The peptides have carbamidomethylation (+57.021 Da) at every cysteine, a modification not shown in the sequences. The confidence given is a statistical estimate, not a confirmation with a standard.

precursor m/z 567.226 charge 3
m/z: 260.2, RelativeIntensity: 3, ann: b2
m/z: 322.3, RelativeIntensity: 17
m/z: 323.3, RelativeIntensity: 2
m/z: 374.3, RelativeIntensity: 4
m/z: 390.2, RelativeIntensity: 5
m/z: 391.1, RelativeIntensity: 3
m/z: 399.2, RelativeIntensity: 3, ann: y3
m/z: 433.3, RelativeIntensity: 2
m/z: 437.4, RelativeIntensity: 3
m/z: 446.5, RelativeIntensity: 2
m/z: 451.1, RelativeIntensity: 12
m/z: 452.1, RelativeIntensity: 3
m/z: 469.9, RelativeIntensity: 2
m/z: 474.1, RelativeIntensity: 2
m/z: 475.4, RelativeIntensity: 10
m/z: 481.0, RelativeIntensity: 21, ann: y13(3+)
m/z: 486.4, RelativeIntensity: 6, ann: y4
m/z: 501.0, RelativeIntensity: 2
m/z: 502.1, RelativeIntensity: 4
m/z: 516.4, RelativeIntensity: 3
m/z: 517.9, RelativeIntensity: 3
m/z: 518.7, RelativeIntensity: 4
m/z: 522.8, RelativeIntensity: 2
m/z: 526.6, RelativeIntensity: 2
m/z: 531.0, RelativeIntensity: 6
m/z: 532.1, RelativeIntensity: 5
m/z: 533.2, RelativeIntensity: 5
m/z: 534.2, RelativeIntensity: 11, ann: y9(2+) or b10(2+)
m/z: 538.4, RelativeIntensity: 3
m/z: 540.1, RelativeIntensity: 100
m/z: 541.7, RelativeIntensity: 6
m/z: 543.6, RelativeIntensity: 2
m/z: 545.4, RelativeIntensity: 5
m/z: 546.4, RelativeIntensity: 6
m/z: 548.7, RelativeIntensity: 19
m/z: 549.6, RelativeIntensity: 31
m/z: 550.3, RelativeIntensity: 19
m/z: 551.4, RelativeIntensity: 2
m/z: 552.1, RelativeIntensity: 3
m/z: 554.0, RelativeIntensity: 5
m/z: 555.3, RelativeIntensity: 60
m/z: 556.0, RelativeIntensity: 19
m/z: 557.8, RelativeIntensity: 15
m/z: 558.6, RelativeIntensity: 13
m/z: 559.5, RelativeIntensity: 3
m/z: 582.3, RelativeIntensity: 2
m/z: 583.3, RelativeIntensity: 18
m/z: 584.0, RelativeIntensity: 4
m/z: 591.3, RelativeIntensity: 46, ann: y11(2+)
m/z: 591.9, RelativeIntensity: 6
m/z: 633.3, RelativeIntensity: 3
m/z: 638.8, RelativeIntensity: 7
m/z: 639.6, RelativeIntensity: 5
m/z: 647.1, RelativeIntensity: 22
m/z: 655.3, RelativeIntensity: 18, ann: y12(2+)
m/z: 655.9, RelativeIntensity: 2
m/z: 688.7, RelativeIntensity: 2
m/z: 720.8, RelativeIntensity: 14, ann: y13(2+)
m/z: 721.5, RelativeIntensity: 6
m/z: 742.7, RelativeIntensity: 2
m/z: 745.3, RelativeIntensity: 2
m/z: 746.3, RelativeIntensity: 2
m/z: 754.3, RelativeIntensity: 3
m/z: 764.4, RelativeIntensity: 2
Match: QMMQGGGTEM(ox)M(ox)SSHR (0.85)
Theoretical neutral mass: 1698.6582 Da
Bonds covered: 5 of 14
Protein: arabinan endo-1,5-alpha-L-arabinosidase (BN1708_014258, A0A0G4LUH0)
Observed mass: 1698.656 Da

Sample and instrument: Sample source (organism): Verticillium longisporum. Recorded for this sample: strain: Vl43; material: culture supernatant (exoproteome); medium: simulated xylem medium; time: 4 days in test medium after 4 days pre-culture. Digestion of the proteins employed trypsin. Acquired on LTQ Orbitrap Velos with CID. Fragment m/z values are accurate only to about 0.5.